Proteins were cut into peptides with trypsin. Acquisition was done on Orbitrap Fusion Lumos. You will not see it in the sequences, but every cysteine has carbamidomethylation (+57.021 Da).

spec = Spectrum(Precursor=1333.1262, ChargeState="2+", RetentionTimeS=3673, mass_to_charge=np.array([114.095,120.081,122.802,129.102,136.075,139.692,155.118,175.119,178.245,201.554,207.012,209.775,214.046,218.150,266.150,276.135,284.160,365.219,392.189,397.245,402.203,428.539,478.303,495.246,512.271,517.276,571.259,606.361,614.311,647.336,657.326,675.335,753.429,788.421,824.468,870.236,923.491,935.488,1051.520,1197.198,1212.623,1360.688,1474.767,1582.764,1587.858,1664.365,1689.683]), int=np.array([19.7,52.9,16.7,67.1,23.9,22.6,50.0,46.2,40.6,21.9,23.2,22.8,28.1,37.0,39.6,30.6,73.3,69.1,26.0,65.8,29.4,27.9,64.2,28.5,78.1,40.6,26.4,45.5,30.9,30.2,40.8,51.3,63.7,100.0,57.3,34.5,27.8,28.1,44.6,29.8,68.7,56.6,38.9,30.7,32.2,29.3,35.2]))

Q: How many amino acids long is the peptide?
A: A total of 22 residues.

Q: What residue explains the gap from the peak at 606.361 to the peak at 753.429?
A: It works out to 147.068, which fits phenylalanine (F) (residue mass 147.068).

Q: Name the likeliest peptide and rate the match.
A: [Delta:H(2)C(2)]-KEIDYIFDM[Oxidation]DDDDLAAFQLFAK
Confidence in the match: probable, 90%
Runners-up: none close

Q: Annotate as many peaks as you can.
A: 120.08 [immonium F], 129.10 [y1-H2O], 136.08 [immonium Y], 155.12 [b1], 218.15 [y2], 266.15 [b2-H2O], 276.14 [FQ internal], 284.16 [b2], 365.22 [y3], 397.25 [b3], 478.30 [y4], 495.25 [b4-NH3], 512.27 [b4], 606.36 [y5], 647.34 [a5], 657.33 [b5-H2O], 675.34 [b5], 753.43 [y6], 788.42 [b6], 824.47 [y7], 935.49 [b7]

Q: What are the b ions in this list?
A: b1, b2, b3, b4, b5, b6 and b7.